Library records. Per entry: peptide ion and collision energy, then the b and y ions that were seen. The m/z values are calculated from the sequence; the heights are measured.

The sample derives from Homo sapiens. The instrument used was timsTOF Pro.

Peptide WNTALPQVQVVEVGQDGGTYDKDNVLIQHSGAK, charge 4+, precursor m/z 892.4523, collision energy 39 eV
```text
586.298 = 64 [b5]
591.317 = 58 [y11^2+]
627.321 = 92 [y6]
910.478 = 84 [b8]
1023.498 = 62 [y19^2+]
1038.537 = 97 [b9]
1052.009 = 10 [y20^2+]
1137.605 = 54 [b10]
1215.598 = 100 [y23^2+]
1365.716 = 58 [b12]
```

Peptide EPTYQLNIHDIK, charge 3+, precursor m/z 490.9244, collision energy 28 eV
```text
260.197 = 62 [y2]
512.283 = 52 [y4]
572.311 = 71 [y9^2+]
622.835 = 71 [y10^2+]
732.356 = 53 [b6]
739.410 = 41 [y6]
852.494 = 100 [y7]
1143.616 = 51 [y9]
```

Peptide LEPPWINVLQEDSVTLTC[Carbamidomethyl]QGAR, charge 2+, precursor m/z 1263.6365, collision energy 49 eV
```text
623.319 = 100 [b5]
850.446 = 64 [b7]
906.446 = 79 [y8]
949.514 = 69 [b8]
1092.547 = 67 [y10]
```

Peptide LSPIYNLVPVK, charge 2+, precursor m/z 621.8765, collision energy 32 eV
```text
246.181 = 76 [y2]
343.234 = 100 [y3]
555.386 = 54 [y5]
669.429 = 76 [y6]
801.451 = 23 [b7]
832.493 = 63 [y7]
1042.630 = 53 [y9]
```

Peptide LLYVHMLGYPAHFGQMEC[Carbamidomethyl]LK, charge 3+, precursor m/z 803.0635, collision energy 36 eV
```text
260.197 = 26 [y2]
379.207 = 40 [b6^2+]
420.228 = 36 [y3]
433.199 = 37 [y7^2+]
575.263 = 100 [y9^2+]
594.318 = 87 [b10^2+]
626.366 = 35 [b5]
680.311 = 7 [y5]
698.366 = 88 [b12^2+]
757.407 = 42 [b6]
771.900 = 45 [b13^2+]
800.411 = 50 [b14^2+]
865.391 = 92 [y7]
870.491 = 7 [b7]
891.412 = 50 [y15^2+]
929.960 = 69 [b16^2+]
959.942 = 33 [y16^2+]
994.482 = 69 [b17^2+]
1012.459 = 54 [y8]
1090.575 = 36 [b9]
1091.008 = 89 [y18^2+]
1147.550 = 60 [y19^2+]
1258.665 = 53 [b11]
1317.608 = 22 [y11]
```